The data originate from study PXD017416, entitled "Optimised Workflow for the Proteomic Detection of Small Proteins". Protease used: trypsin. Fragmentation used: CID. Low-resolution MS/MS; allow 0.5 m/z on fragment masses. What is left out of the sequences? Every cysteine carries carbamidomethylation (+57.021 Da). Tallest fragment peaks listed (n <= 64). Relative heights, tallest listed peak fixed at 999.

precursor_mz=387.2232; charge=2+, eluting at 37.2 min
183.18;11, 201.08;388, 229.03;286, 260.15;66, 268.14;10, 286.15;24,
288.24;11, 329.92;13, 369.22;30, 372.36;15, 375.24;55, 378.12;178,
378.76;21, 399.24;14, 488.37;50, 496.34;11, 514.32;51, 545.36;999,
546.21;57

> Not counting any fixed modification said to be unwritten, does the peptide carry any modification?
No modifications to list.

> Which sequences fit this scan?
DLGLDLK
Assignment confidence: 0.99

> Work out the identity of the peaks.
201.08 [a2], 229.03 [b2], 260.15 [y2], 268.14 [b3-H2O], 286.15 [b3], 375.24 [y3], 378.12 [prec-H2O++], 399.24 [b4], 488.37 [y4], 514.32 [b5], 545.36 [y5], 546.21 [y5 iso1]